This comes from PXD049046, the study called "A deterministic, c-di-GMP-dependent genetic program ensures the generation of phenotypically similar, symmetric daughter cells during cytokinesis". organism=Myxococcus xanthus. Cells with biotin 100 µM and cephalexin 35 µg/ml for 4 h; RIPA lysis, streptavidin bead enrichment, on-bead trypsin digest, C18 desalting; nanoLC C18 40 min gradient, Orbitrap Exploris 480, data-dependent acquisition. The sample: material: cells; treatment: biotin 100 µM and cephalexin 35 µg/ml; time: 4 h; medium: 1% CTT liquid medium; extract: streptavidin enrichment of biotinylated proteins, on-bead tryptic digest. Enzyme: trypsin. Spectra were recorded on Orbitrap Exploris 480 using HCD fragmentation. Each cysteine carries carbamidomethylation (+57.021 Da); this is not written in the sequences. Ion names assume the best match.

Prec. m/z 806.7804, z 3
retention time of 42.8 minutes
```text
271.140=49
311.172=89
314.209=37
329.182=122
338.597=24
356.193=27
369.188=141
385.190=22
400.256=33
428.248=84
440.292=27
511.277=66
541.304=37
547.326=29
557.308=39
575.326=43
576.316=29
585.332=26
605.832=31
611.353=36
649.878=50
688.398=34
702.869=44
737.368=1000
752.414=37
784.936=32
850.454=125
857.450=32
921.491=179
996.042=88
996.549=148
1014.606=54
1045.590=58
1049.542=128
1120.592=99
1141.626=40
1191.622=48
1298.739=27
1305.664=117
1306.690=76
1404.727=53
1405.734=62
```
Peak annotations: y5 at 511.277, y7 at 737.368, y7++ at 369.188, y8 at 850.454, y9 at 921.491, y10 at 1049.542, y11 at 1120.592, y12 at 1191.622, y13 at 1305.664, y14 at 1404.727, y14++ at 702.869, y15++ at 752.414, y19++ at 996.042, y20++ at 1045.590, b3 at 329.182, b4 at 428.248, b5 at 575.326, b6 at 688.398, b9 at 1014.606, b12 at 1298.739, y17-NH3++ at 857.450, b3-H2O at 311.172, b5-H2O at 557.308, a4 at 400.256, a5 at 547.326, internal AAQ at 271.140, internal VNAA at 356.193, y19++ isotope at 996.549, y14 isotope at 1405.734
Putative peptide: LSQVFLNLVVNAAQAIPEGAAHR, probability 99%
PTMs: none; Molecular formula: C108H176N32O31; Theoretical neutral mass: 2417.3179 Da; Precursor error: +0.6 ppm; Matched intensity: 87%; Bonds covered: 14 of 22; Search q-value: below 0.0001; Neutral mass: 2417.319 Da